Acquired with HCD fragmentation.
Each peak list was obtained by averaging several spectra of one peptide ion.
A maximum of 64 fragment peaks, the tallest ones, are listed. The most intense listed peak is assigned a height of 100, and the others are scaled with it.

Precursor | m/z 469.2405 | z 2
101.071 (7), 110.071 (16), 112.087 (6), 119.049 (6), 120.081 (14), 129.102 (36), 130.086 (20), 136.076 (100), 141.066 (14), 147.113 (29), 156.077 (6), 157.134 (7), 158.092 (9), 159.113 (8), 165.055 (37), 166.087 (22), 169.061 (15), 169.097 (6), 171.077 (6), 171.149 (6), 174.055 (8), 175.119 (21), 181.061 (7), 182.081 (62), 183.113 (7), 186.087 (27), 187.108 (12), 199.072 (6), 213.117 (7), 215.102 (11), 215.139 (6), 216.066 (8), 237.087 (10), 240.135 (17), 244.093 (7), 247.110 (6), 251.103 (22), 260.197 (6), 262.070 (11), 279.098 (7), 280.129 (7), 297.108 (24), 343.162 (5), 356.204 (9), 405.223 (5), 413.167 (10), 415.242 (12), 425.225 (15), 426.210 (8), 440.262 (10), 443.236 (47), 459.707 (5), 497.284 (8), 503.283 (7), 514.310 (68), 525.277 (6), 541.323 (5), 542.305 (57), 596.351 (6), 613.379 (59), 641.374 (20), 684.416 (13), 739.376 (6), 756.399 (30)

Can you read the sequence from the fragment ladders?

With m/z 469.2405 and charge 2+, the precursor has a neutral mass of 936.466 Da.

b series, N-terminal end first, starting from the mass of a proton (1.007):
b(n) 356.204: +355.197 = a gap of unknown composition
b(n) 443.236: +87.032 = S
b(n) 542.305: +99.069 = V
b(n) 641.374: +99.069 = V
b(n) 756.399: +115.025 = D
What is left from the last b ion to MH+ less water: 163.06 = Y

Together the steps give [355.197]SVVDY, with each open stretch written as its mass.

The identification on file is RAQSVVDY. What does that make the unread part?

355.197: RAQ, 355.197 by calculation
Calculated mass 936.466 Da; observed 936.466 Da.

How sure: near certain
Identified fragments:
Imm-Q: 101.07
Imm-R-17: 112.09
Imm-Y: 136.08
y1: 182.08
b4-18(2+): 213.12
y2-18: 279.10
y2: 297.11
b3: 356.20
a4: 415.24
b4-18: 425.23
b4-17: 426.21
b4: 443.24
a5: 514.31
b5-17: 525.28
b5: 542.31
a6: 613.38
b6: 641.37
b7-17: 739.38
b7: 756.40